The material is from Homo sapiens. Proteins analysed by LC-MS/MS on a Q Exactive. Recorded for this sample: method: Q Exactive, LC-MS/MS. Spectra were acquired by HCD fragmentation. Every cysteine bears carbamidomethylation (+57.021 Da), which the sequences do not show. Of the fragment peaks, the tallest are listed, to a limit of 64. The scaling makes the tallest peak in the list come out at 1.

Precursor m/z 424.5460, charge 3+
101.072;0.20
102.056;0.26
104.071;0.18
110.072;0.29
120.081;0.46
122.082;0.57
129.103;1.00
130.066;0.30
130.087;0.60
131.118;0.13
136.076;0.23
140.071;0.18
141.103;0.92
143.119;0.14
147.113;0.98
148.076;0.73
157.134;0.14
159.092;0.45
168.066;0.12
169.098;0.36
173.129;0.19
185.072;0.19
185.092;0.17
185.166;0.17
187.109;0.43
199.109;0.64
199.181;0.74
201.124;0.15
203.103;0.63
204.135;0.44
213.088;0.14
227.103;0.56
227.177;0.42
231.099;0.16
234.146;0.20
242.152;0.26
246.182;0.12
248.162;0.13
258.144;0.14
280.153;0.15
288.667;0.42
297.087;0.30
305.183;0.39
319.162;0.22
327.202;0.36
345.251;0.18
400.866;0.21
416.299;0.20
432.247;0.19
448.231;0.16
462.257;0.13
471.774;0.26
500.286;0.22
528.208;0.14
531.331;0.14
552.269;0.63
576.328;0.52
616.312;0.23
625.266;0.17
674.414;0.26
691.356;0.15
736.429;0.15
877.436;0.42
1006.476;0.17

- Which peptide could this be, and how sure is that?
  APPEWDWRSK [0.99]

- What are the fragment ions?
    147.113 y_1
  234.146 y_2
  576.328 y_4
  288.667 y_4²⁺
  691.356 y_5
  877.436 y_6
  1006.476 y_7
  552.269 y_8²⁺
  400.866 y_9³⁺
  169.098 b_2
  129.103 y_1-H2O
  130.087 y_1-NH3
  280.153 y_4-NH3²⁺
  141.103 a_2
  528.208 internal PEWD
  625.266 internal PPEWD
  102.056 immonium E
  159.092 immonium W